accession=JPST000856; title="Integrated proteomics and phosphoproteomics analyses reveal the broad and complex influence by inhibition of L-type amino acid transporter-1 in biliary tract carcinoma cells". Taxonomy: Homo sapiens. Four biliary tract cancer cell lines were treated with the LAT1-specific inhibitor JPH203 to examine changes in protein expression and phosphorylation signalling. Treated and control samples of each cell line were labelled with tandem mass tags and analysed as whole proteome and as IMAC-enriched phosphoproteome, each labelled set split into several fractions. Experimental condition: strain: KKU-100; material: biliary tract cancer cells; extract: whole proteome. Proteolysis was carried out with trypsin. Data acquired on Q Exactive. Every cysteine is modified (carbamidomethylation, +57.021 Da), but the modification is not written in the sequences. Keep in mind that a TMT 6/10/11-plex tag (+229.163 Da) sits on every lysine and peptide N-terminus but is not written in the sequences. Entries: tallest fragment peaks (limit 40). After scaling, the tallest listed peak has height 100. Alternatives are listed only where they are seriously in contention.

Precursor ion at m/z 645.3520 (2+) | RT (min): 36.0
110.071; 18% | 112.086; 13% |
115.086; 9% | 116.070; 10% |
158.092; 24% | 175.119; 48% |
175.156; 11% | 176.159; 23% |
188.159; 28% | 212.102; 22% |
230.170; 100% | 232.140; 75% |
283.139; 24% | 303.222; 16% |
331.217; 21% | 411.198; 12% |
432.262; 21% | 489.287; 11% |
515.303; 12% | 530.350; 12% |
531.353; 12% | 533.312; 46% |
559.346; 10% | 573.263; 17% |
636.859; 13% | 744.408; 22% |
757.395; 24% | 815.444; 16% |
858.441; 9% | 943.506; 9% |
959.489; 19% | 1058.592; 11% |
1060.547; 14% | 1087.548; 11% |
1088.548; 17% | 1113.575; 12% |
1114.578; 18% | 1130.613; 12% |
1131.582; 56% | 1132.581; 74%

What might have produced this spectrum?
* TTTPNAQATR: 99%

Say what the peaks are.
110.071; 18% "none" | 112.086; 13% "R-17 immonium" |
115.086; 9% "none" | 116.070; 10% "none" |
158.092; 24% "y1-17" | 175.119; 48% "y1" |
175.156; 11% "none" | 176.159; 23% "none" |
188.159; 28% "none" | 212.102; 22% "none" |
230.170; 100% "tag ion" | 232.140; 75% "none" |
283.139; 24% "internal PNA" | 303.222; 16% "a1" |
331.217; 21% "b1" | 411.198; 12% "internal PNAQ" |
432.262; 21% "b2" | 489.287; 11% "none" |
515.303; 12% "b3-18" | 530.350; 12% "none" |
531.353; 12% "none" | 533.312; 46% "b3" |
559.346; 10% "none" | 573.263; 17% "none" |
636.859; 13% "none" | 744.408; 22% "b5" |
757.395; 24% "y7" | 815.444; 16% "b6" |
858.441; 9% "y8" | 943.506; 9% "b7" |
959.489; 19% "y9" | 1058.592; 11% "none" |
1060.547; 14% "none" | 1087.548; 11% "none" |
1088.548; 17% "none" | 1113.575; 12% "none" |
1114.578; 18% "none" | 1130.613; 12% "none" |
1131.582; 56% "none" | 1132.581; 74% "none"

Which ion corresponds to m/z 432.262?
m/z 432.262 is b2: the first 2 residues (TT), charge 1+.

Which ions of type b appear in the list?
b1, b2, b3, b5, b6 and b7.